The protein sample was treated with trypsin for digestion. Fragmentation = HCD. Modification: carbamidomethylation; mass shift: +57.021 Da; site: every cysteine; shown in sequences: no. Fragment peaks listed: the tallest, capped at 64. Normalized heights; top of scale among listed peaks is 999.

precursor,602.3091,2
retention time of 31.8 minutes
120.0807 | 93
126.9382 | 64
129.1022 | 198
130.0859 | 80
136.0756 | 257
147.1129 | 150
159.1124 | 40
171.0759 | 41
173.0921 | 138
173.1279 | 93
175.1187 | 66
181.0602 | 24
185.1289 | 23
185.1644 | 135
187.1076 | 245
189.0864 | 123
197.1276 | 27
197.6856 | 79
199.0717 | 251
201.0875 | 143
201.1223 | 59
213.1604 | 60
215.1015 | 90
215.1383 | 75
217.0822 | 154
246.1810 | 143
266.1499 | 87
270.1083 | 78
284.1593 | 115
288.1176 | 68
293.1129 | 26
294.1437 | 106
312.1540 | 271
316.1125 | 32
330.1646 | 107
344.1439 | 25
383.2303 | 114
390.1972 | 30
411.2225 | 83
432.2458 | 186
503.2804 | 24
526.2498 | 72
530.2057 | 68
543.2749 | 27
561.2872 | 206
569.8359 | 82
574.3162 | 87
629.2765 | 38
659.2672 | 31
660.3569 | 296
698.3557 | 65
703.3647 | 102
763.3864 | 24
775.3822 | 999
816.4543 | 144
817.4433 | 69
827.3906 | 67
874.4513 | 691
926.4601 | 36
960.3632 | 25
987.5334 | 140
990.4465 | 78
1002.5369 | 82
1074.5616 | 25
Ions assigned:
y1 +K 147.1129
y2 +V 246.1810
y4 +GE 432.2458
y5 +E 561.2872
y6 +V 660.3569
y7 +D 775.3822
y8 +V 874.4513
y9 +I 987.5334
y10 +S 1074.5616
b2 +ES 217.0822
b3 +I 330.1646
y1-18 129.1022
y1-17 130.0859
y5-18 543.2749
b2-18 199.0717
b3-18 312.1540
b4-18 411.2225
b5-18 526.2498
a2 189.0864
int. SI-28 173.1279
int. IV-28 185.1644
int. VD-28 187.1076
int. SI 201.1223
int. IV 213.1604
int. VD 215.1015
int. EGE 316.1125
int. DVE 344.1439
Matches:
* ESIVDVEGEVK (prob. 0.99)
Calculated mass: 1202.6030 Da
Mass error: +0.5 ppm
Explained intensity: 65%
Backbone bonds with an ion: 9 of 10
Measured neutral mass: 1202.604 Da